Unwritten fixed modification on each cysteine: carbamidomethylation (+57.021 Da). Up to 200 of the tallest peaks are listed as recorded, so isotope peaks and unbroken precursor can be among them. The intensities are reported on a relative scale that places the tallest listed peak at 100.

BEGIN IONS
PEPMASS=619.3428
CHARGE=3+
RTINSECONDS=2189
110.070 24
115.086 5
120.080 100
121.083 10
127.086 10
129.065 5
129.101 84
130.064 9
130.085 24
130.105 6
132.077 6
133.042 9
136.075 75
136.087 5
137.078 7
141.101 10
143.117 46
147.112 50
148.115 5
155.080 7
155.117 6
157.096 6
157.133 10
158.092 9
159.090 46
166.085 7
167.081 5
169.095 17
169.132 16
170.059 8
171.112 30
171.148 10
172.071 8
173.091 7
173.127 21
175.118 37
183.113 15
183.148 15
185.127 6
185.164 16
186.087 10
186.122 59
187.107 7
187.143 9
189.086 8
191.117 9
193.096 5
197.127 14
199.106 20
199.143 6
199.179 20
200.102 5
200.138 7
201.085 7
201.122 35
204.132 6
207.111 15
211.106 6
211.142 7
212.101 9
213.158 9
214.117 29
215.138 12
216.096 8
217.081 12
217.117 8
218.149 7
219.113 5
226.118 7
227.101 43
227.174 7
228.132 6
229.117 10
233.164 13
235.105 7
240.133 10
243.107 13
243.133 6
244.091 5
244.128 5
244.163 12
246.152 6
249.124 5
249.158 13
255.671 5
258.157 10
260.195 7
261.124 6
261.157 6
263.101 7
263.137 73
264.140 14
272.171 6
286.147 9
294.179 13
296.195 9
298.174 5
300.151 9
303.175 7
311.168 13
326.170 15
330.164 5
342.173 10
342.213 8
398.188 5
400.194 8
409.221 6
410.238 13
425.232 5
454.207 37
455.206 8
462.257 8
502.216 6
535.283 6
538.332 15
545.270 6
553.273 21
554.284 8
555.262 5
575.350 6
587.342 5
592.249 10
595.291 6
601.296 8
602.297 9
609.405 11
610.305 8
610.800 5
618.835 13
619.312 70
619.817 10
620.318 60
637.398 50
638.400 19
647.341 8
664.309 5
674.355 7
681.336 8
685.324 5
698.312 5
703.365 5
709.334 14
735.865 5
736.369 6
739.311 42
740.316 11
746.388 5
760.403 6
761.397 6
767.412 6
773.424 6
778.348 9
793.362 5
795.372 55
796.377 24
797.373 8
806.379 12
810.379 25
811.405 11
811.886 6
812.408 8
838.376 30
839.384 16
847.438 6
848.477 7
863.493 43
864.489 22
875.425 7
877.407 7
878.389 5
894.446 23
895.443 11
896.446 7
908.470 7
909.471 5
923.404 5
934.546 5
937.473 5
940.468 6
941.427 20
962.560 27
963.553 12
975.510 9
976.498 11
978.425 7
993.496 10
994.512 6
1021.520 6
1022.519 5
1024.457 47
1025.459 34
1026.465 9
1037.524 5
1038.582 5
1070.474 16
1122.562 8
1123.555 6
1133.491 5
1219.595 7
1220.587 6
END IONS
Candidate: KVNPVVPEVVNQVCFK (very strong, 99%)
Molecular formula: C84H138N22O23S | Theoretical neutral mass: 1855.0026 Da | Matched intensity: 31% | Bond coverage: 12 of 15 | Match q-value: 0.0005 | Peptide ends: one end was not made by the enzyme | Order not shown by the fragments: K1-N3, P4-V5
Ions assigned:
120.080 → imm. F
121.083 → imm. F+i
129.101 → y1-H2O
130.085 → y1-NH3
130.105 → y1-H2O+i
133.042 → imm. C(cam)
147.112 → y1
148.115 → y1+i
211.142 → b2-NH3
261.157 → b5-NH3^2
294.179 → y2
296.195 → int(PVV)
311.168 → int(VNP)
326.170 → int(VPE)
342.173 → int(VNQ)
342.213 → b3
398.188 → y6^2
410.238 → int(VNPV)
454.207 → y3
455.206 → y3+i
538.332 → b5
553.273 → y4
601.296 → y10-H2O^2
609.405 → a6
610.305 → y10^2
637.398 → b6
638.400 → b6+i
664.309 → y5-NH3
681.336 → y5
778.348 → y6-NH3
795.372 → y6
796.377 → y6+i
797.373 → y6+2i
863.493 → b8
864.489 → b8+i
877.407 → y7-NH3
894.446 → y7
895.443 → y7+i
896.446 → y7+2i
962.560 → b9
976.498 → y8-NH3
993.496 → y8
1122.562 → y9
1123.555 → y9+i
1219.595 → y10

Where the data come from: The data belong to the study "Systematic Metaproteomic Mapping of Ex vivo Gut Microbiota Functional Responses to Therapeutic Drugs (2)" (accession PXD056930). The sample: organism: human gut metagenome; material: feces (ex vivo cultured gut microbiota). Protease: trypsin. Recorded with HCD fragmentation (instrument: Orbitrap Exploris 480).